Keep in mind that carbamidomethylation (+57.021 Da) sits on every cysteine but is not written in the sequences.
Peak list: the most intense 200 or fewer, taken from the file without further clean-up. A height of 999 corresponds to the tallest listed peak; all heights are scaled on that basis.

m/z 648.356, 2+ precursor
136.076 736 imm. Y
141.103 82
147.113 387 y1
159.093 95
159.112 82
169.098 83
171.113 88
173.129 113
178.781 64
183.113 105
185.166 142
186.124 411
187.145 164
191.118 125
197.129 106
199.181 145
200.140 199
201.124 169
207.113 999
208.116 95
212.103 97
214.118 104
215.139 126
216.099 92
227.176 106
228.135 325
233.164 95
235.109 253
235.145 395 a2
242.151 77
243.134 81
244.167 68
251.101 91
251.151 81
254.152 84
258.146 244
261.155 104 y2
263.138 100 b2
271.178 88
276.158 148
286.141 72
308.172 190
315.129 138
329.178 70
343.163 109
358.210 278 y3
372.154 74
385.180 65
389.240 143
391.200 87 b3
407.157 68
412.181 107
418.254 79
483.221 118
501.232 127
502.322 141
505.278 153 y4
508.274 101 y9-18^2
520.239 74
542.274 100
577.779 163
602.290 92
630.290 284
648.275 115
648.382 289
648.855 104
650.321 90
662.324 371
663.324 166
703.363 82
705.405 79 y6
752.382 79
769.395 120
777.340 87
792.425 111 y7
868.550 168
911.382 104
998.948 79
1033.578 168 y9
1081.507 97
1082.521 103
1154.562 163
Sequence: YVQLSSLFPNK 99%
Modifications: none
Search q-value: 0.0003
Measured neutral mass: 1294.697 Da
Residues the ladder does not order: Y1-V2, S6-L7

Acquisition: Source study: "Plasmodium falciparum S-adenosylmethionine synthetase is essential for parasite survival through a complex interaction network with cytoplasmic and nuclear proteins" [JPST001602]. Biotin labelling (50 µM); streptavidin bead enrichment; SP3 tryptic digestion; nanoLC on HSS-T3 C18 with a 40-min gradient; Orbitrap Exploris 480 positive-mode DDA Top10; label-free quantification in MaxQuant; three technical replicates. Experimental condition: organism: Plasmodium falciparum; strain: NF54; extract: streptavidin pull-down of biotinylated proteins; method: nanoLC-MS/MS Orbitrap Exploris 480 DDA positive mode. Enzymatic digestion was performed using trypsin. Ion dissociation was performed by HCD.